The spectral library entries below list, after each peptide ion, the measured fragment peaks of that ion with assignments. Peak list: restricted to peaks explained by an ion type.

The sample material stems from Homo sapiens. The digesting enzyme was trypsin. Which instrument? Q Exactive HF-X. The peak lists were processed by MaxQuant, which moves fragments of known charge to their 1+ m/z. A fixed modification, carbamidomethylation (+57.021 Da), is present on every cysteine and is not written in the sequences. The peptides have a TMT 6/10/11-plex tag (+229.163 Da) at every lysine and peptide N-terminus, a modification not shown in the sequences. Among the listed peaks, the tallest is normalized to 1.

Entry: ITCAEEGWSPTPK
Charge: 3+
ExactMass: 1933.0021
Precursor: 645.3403
mass_to_charge: [102.055,157.097,159.092,171.113,185.092,199.108,230.170,237.168,343.253,376.276,473.329,574.377,604.332,671.429,675.368,758.463,804.412,933.455,990.477]
rel: [0.123,0.120,0.472,0.137,0.088,0.101,0.614,0.123,0.098,0.491,1.000,0.148,0.172,0.314,0.150,0.095,0.240,0.178,0.364]
ion: ["imm E","int SP-CO","imm W","int PT-CO","int SP","int PT","cleaved tag","y(2)++","b(1)","y(1)","y(2)","y(3)","b(3)","y(4)","b(4)","y(5)","b(5)","b(6)","b(7)"]
Conf.: 0.99